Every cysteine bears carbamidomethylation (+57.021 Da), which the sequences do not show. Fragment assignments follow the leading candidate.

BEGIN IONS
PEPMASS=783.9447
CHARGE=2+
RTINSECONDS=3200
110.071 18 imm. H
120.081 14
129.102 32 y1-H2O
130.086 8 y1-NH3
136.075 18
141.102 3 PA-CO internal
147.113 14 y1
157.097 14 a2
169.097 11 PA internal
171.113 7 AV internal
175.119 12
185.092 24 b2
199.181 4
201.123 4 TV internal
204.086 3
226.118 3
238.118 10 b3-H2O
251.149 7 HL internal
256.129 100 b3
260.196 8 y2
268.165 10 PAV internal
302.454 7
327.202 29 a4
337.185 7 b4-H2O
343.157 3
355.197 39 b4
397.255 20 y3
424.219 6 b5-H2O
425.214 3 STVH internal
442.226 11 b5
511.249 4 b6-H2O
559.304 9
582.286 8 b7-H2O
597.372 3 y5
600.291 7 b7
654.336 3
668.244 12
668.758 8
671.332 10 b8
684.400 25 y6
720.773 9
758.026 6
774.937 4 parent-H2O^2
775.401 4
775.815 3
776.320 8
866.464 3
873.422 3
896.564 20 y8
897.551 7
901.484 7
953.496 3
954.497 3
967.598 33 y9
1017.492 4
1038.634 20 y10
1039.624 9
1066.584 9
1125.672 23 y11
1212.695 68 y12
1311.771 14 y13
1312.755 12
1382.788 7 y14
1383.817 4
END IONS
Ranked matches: {"SPAVSSAALVSTVHLK": "high"}
Elemental formula: C69H119N19O22; Calculated mass: 1565.8777 Da; Precursor error: -1.8 ppm; Backbone bonds with an ion: 12 of 15; Protein match: Coatomer subunit gamma (A0A7M7PXV6); Residues: 151-166; Organism: Nasonia vitripennis; Measured neutral mass: 1565.875 Da

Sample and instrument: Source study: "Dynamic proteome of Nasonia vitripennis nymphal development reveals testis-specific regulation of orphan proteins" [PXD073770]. Sample species: Nasonia vitripennis. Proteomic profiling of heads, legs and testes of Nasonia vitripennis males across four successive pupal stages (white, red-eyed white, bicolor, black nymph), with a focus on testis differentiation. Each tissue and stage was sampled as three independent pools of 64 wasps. Proteins were proteolysed with trypsin. The instrument used was Q Exactive HF.